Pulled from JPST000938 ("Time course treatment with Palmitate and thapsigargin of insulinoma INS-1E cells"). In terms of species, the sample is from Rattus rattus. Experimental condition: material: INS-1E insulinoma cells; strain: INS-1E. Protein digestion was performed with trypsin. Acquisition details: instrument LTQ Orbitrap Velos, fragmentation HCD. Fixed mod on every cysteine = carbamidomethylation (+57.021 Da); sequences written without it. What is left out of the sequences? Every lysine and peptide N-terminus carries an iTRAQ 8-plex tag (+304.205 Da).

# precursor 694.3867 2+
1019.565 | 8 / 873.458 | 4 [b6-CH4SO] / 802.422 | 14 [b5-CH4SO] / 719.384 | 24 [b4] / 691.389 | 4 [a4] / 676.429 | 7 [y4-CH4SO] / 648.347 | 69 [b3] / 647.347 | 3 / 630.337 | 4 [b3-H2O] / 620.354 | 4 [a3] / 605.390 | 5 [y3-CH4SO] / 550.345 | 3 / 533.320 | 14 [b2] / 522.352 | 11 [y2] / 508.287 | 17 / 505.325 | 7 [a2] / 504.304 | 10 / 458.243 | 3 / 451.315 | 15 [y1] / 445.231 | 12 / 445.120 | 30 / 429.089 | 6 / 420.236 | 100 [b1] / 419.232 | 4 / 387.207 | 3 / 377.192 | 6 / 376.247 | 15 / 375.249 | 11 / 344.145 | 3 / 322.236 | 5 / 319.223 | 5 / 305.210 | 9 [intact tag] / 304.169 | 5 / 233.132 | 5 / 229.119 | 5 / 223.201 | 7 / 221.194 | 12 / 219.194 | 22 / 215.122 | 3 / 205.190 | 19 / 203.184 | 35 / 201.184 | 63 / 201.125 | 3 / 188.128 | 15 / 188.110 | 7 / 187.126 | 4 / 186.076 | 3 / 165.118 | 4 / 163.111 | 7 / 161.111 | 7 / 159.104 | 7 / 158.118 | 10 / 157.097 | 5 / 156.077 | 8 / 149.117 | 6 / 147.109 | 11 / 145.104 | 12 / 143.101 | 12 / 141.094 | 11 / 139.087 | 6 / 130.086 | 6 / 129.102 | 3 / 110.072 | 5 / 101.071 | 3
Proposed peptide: DLDAM(ox)AK [99%]
PTMs: oxidation on M5
Precursor mass error: -3.6 ppm
Explained intensity: 38%
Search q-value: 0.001
Observed mass: 1386.759 Da
Order not shown by the fragments: none